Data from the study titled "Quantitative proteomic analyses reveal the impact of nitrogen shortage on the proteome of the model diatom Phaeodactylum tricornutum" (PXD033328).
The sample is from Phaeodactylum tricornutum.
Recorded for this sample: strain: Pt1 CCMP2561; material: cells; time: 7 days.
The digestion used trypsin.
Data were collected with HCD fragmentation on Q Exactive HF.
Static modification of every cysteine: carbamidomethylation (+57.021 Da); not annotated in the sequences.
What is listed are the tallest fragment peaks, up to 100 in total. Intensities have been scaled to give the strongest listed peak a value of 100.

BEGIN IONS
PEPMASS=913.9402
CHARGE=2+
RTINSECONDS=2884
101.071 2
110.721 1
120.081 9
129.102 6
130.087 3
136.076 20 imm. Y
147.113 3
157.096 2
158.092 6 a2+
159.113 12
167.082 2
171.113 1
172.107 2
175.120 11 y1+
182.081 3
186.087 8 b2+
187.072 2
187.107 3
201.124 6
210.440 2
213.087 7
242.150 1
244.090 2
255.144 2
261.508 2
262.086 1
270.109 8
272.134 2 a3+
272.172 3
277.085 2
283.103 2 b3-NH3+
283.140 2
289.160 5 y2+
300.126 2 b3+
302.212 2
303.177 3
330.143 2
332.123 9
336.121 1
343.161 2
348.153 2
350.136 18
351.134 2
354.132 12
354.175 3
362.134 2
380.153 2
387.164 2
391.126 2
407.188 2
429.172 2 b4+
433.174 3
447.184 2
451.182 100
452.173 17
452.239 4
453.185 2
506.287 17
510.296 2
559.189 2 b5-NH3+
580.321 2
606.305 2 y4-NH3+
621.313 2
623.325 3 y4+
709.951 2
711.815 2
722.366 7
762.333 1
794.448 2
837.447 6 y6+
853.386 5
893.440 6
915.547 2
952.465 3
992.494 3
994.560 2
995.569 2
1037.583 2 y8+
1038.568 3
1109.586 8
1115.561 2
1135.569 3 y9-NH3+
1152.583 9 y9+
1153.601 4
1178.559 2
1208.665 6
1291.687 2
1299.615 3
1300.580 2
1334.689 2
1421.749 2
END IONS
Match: NANEM[Oxidation]VDSLTLK[Carbamyl]YNR
Conf.: 85%
Competing matches: none close
Modified residues: oxidation on M5 and carbamylation on K12; Calculated monoisotopic mass: 1825.8629 Da; Cleavages seen: 9 of 14; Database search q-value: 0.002; Neutral mass: 1825.866 Da; Order taken from the database: N1-A2, M5-V6, S8-L9, T10-L11, K12-Y13